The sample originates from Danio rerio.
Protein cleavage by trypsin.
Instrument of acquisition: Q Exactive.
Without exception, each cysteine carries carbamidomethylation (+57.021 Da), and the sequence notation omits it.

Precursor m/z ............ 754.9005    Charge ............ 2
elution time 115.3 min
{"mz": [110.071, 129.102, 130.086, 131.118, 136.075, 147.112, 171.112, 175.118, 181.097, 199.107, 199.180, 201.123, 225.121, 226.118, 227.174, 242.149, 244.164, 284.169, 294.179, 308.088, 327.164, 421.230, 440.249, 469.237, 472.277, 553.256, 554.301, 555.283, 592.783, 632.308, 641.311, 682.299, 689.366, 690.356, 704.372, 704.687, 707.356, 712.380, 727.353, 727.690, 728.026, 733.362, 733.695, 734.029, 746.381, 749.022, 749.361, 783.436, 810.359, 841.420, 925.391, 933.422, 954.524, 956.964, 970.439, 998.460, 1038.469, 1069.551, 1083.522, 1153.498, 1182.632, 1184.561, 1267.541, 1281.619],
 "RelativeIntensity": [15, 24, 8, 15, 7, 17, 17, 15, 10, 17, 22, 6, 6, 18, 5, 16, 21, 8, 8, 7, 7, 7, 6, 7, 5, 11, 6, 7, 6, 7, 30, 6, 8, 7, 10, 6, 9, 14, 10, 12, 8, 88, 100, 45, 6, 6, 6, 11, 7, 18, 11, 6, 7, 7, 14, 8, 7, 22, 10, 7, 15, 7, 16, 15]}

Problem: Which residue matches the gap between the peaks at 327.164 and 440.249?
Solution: It works out to 113.085, which fits leucine or isoleucine (L/I) (residue mass 113.084).

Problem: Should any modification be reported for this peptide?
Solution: Nope.

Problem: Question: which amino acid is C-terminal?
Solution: Residue: lysine (K).

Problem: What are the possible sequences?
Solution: TPQIDIEGPEGKPK
Estimated probability: 99%
Lower-ranked matches: none found

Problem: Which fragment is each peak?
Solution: 129.102 -> y1-H2O | 130.086 -> y1-NH3 | 147.112 -> y1 | 171.112 -> a2 | 181.097 -> b2-H2O | 199.107 -> b2 | 244.164 -> y2 | 327.164 -> b3 | 440.249 -> b4 | 555.283 -> b5 | 704.372 -> y13^2 | 746.381 -> parent-NH3^2 | 954.524 -> y9 | 1069.551 -> y10 | 1182.632 -> y11
Probably mixed in: IIPTLEEYQHHK, 2+, precursor 754.40. Ions: 227.174 -> b2 | 284.169 -> y2 | 421.230 -> y3 | 970.439 -> y7 | 1083.522 -> y8 | 1184.561 -> y9 | 1281.619 -> y10